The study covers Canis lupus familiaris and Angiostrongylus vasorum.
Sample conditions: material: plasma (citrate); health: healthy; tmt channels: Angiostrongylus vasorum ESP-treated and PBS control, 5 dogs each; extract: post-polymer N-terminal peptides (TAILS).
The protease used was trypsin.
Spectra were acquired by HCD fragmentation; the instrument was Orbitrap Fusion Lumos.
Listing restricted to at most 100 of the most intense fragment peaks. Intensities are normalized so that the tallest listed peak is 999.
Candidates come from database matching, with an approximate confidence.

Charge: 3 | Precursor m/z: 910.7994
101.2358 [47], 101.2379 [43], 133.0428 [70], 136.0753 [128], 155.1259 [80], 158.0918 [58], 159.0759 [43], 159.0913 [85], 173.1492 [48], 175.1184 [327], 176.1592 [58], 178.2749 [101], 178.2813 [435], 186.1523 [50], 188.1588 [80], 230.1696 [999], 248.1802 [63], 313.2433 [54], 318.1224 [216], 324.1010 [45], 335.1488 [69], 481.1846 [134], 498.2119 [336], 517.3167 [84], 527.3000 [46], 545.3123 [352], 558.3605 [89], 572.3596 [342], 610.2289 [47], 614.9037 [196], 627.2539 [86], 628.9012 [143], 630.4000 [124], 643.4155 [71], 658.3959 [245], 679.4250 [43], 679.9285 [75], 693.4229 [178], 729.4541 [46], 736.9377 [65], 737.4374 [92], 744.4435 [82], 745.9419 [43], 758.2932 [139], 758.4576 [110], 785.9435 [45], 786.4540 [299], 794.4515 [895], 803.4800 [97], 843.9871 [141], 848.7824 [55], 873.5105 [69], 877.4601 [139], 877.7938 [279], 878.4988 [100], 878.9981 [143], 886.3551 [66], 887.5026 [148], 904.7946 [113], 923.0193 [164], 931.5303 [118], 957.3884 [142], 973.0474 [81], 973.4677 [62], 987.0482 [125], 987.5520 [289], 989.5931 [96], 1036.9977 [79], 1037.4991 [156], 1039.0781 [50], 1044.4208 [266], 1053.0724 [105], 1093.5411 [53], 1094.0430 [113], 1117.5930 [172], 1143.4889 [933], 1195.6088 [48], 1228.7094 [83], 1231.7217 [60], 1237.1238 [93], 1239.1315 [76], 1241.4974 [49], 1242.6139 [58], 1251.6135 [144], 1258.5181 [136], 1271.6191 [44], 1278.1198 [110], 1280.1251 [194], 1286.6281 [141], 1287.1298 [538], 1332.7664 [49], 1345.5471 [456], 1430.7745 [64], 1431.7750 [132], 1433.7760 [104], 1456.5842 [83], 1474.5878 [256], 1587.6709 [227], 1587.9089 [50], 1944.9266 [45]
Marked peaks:
y1 +R	175.12
y2 +C(cam)	335.15
y3 +Y	498.21
y4 +E	627.25
y5 +M	758.29
y6 +Q	886.36
y7 +A	957.39
y8 +S	1044.42
y9 +V	1143.49
y10 +D	1258.52
y11 +S	1345.55
y12 +E	1474.59
y13 +L	1587.67
y14 +K(tmt)	1944.93
y15++ +Q	1037.00
y16++ +I	1093.54
b2 +(tmt)-SK(succ)	545.31
b3 +I	658.40
b4 +Q	786.45
b5++ +K(tmt)	572.36
b6++ +L	628.90
b7++ +E	693.42
b8++ +S	736.94
b9 +D	1587.91
b9++	794.45
b10++ +V	843.99
b11++ +S	887.50
b12++ +A	923.02
b13++ +Q	987.05
y1-NH3	158.09
y2-NH3	318.12
y3-NH3	481.18
y4-NH3	610.23
y10-NH3	1241.50
y12-H2O	1456.58
b2-H2O	527.30
b9-NH3++	785.94
b11-H2O++	878.50
a2	517.32
a3	630.40
a4	758.46
prec-H2O+++	904.79
int SA	159.08
int YC(cam)	324.10
Imm-C(cam)	133.04
Imm-Y	136.08
cleaved tag	230.17
b8++ isotope	737.44
b11-H2O++ isotope	879.00
b13++ isotope	987.55
y15++ isotope	1037.50
y16++ isotope	1094.04
Putative peptide: (tmt)-SK(succ)IQK(tmt)LESDVSAQMEYC(cam)R
Confidence in the match: 0.90
Modifications: a TMT 6/10/11-plex tag on the N-terminus, succinylation on K2, a TMT 6/10/11-plex tag on K5 and carbamidomethylation on C17 | Theoretical neutral mass: 2729.3770 Da | Precursor error: -0.2 ppm | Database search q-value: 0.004 | Precursor neutral mass: 2729.376 Da